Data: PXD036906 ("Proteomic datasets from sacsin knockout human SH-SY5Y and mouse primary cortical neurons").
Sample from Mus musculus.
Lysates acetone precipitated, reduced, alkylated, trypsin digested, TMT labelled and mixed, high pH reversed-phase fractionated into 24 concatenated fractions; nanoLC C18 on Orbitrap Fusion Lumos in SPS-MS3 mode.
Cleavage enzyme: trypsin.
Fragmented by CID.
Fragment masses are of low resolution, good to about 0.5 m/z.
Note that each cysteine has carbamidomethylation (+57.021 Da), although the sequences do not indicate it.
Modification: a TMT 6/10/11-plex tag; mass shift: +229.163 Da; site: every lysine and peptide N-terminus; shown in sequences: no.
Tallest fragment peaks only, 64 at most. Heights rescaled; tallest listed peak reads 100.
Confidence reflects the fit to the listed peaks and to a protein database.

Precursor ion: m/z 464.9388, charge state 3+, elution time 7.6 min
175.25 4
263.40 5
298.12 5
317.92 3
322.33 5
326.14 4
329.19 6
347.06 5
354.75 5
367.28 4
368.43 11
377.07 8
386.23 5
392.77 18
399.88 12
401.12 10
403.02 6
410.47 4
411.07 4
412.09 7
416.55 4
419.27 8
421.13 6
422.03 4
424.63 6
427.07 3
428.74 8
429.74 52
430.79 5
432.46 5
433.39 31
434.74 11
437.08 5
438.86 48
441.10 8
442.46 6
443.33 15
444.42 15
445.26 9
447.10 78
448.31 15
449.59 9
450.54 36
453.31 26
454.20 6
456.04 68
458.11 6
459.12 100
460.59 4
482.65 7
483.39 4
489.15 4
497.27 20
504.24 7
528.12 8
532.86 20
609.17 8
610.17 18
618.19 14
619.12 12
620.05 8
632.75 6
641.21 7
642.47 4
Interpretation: RQHTLQAPGR, probability 0.95
Theoretical neutral mass: 1391.7949 Da | Precursor error: -0.2 ppm | Explained intensity: 24% | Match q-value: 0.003 | From protein: Heat shock 70 kDa protein 14 (Hspa14, Q99M31) | Residues: 426-435
Assignments: 459.12 is p-H2O+++; 433.39 is b5++; 497.27 is b6++ or b2-NH3; 532.86 is b7++; 610.17 is b9++; 528.12 is y5; 329.19 is y3; 386.23 is b1; 175.25 is y1